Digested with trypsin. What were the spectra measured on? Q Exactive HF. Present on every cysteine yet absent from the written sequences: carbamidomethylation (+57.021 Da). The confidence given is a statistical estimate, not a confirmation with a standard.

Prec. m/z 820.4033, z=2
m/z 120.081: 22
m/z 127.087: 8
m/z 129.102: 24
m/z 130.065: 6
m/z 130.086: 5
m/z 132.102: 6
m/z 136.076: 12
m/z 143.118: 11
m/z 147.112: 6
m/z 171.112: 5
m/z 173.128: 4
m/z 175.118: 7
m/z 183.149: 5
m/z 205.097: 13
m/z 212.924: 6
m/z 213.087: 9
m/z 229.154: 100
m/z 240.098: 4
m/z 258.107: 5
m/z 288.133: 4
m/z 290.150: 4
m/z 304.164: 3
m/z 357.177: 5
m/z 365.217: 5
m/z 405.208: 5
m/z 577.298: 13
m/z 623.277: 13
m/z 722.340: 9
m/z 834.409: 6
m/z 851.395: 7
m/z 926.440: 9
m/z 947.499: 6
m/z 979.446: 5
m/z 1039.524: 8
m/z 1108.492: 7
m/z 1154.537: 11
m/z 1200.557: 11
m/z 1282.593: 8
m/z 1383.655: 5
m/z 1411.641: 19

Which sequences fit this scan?
FGVEQEVHLDQEPL (very strong)

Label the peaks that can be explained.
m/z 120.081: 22 imm(F)
m/z 127.087: 8 unassigned
m/z 129.102: 24 unassigned
m/z 130.065: 6 unassigned
m/z 130.086: 5 unassigned
m/z 132.102: 6 y1
m/z 136.076: 12 unassigned
m/z 143.118: 11 unassigned
m/z 147.112: 6 unassigned
m/z 171.112: 5 unassigned
m/z 173.128: 4 unassigned
m/z 175.118: 7 unassigned
m/z 183.149: 5 unassigned
m/z 205.097: 13 b2
m/z 212.924: 6 unassigned
m/z 213.087: 9 unassigned
m/z 229.154: 100 y2
m/z 240.098: 4 int EQ-18
m/z 258.107: 5 int EQ
m/z 288.133: 4 unassigned
m/z 290.150: 4 unassigned
m/z 304.164: 3 b3
m/z 357.177: 5 int VEQ
m/z 365.217: 5 unassigned
m/z 405.208: 5 unassigned
m/z 577.298: 13 unassigned
m/z 623.277: 13 unassigned
m/z 722.340: 9 unassigned
m/z 834.409: 6 y7-17
m/z 851.395: 7 unassigned
m/z 926.440: 9 b8
m/z 947.499: 6 unassigned
m/z 979.446: 5 unassigned
m/z 1039.524: 8 b9
m/z 1108.492: 7 unassigned
m/z 1154.537: 11 b10
m/z 1200.557: 11 unassigned
m/z 1282.593: 8 b11
m/z 1383.655: 5 a12
m/z 1411.641: 19 b12

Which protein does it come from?
Uncharacterized protein (DPMN_000798, A0A9D4RSC7), residues 236 to 249.

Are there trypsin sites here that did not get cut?
Zero.